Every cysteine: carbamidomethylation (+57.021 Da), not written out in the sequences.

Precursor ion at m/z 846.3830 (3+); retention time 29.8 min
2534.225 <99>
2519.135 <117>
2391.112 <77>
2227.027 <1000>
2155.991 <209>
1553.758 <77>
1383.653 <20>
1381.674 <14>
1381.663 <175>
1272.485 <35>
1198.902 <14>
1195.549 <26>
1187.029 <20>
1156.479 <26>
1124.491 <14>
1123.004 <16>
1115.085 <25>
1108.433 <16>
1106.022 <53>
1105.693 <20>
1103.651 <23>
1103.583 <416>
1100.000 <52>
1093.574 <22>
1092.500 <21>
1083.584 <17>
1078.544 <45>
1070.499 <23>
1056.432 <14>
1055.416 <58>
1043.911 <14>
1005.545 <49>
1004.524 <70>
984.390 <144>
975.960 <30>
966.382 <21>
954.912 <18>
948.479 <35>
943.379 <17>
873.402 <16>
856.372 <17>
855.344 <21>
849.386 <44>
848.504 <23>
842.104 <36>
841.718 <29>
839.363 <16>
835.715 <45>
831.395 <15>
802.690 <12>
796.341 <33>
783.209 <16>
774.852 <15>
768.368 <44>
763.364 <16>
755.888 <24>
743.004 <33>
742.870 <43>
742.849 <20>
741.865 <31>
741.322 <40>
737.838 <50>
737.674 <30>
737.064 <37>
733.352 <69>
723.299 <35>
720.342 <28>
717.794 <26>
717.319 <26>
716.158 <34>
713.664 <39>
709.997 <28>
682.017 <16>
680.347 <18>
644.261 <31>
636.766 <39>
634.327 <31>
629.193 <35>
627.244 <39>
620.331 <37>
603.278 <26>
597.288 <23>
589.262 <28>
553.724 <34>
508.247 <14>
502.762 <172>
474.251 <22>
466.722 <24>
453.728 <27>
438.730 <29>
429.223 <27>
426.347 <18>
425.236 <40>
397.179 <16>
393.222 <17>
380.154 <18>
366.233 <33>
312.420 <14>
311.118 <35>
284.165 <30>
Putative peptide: AALHAESPVAGVYDTAEDRDSAYE [99%]
Mods: none | Molecular formula: C108H161N29O42 | Share of listed intensity explained: 48% | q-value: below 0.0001 | Protein match: HerA helicase-related ATPase (CCNA_00088, A0A0H3C2P9) | Position in protein: 399-422 | Taxon: Caulobacter vibrioides | Measured neutral mass: 2536.127 Da
Peak labels: b4 at 393.222, b9++ at 438.730, b10++ at 474.251, b11++ at 502.762, y11-H2O++ at 627.244, y6-NH3 at 723.299, b15++ at 741.865, y7 at 855.344, y8-H2O at 966.382, y8 at 984.390, b11 at 1004.524, b12 at 1103.583, y10 at 1156.479, b23-NH3++ at 1187.029, b23++ at 1195.549, b14 at 1381.674, b16 at 1553.758, b21 at 2155.991, b22 at 2227.027

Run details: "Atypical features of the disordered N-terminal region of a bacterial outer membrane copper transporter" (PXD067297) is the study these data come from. The sample was taken from Caulobacter vibrioides NA1000. The sample: strain: NA1000; medium: PYE. The protease here was trypsin. These spectra were measured on timsTOF Pro.